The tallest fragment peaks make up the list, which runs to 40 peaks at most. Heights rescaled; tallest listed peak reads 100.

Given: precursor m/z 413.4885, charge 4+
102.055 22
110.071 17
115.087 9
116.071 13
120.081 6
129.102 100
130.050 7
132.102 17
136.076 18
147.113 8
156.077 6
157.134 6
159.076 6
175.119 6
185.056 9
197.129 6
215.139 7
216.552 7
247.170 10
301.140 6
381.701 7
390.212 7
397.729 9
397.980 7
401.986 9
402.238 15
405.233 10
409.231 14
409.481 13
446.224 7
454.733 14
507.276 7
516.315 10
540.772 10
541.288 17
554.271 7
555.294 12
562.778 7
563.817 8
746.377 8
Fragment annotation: {"y(1)": 132.10, "y(5)": 516.32, "b(6)++": 390.21, "b(7)++": 454.73, "b(3)-NH3": 405.23, "b(6)-NH3++": 381.70, "b(7)-NH3++": 446.22, "precursor-NH3++++": 409.23, "Imm-E": 102.06, "Imm-H": 110.07, "precursor-NH3++++ isotope": 409.48}
Candidates, best first:
- KRHVEEEVKAKNAL (confidence 0.90)
Mods: none; Monoisotopic mass: 1649.9213 Da; Matched intensity: 28%; Precursor neutral mass: 1649.925 Da; Residues the ladder does not order: K1-E6, V8-K9, A10-A13

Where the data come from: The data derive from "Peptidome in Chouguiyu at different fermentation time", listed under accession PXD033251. The analysed material came from Siniperca chuatsi. Experimental condition: material: fermented fish (Chouguiyu); treatment: spontaneous fermentation; time: 8 days fermentation; extract: peptide extract (0.01 M HCl, ethanol deproteinised). The peptides were not produced by a protease digestion step. Instrument: Q Exactive HF; fragmentation: HCD.